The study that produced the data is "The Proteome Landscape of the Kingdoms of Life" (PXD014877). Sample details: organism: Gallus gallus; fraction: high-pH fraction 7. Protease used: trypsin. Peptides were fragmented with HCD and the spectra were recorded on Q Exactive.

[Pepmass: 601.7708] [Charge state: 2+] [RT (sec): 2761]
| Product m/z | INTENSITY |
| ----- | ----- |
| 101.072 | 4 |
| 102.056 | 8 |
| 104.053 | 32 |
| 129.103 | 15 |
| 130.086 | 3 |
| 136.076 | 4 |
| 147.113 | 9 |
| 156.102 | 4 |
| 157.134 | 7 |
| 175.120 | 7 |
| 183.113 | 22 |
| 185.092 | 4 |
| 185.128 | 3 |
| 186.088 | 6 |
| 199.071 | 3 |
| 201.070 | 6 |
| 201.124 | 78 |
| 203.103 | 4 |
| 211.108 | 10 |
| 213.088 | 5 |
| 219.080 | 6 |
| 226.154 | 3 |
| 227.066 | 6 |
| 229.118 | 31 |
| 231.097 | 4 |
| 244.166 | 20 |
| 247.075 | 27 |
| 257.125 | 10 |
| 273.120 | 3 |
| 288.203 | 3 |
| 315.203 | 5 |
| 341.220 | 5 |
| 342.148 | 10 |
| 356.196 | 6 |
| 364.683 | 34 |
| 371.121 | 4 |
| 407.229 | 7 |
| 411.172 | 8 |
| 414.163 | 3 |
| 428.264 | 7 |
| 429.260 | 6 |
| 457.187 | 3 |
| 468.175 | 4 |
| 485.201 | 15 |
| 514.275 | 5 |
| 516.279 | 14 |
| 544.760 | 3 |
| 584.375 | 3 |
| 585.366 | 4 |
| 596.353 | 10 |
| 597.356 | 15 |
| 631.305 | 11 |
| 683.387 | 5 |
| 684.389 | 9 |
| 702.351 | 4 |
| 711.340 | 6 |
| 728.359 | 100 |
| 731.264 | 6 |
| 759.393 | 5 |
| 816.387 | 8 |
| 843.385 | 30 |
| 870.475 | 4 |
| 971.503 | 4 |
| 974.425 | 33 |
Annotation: a1 = 102.056 | imm(M) = 104.053 | y1-H2O = 129.103 | y1-NH3 = 130.086 | y1 = 147.113 | int DP-CO = 185.092 | int NA = 186.088 | a2 = 201.124 | b2-H2O = 211.108 | int DP = 213.088 | int MD-CO = 219.080 | y2-H2O = 226.154 | b2 = 229.118 | y2 = 244.166 | int MD = 247.075 | int SNA = 273.120 | y3 = 315.203 | b3-H2O = 342.148 | y7^2 = 364.683 | int PDSN = 414.163 | int PDSNA = 485.201 | y5 = 516.279 | y6 = 631.305 | y7 = 728.359 | y8 = 843.385 | y9 = 974.425
Best candidate: EVMDPDSNAPK
Reliability: very high, 99%
Modifications: none | Monoisotopic mass: 1201.5285 Da | Error: -1.2 ppm | Share of listed intensity explained: 69% | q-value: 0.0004 | Precursor neutral mass: 1201.527 Da | Order not fixed by the main ion series: E1-V2, S7-N8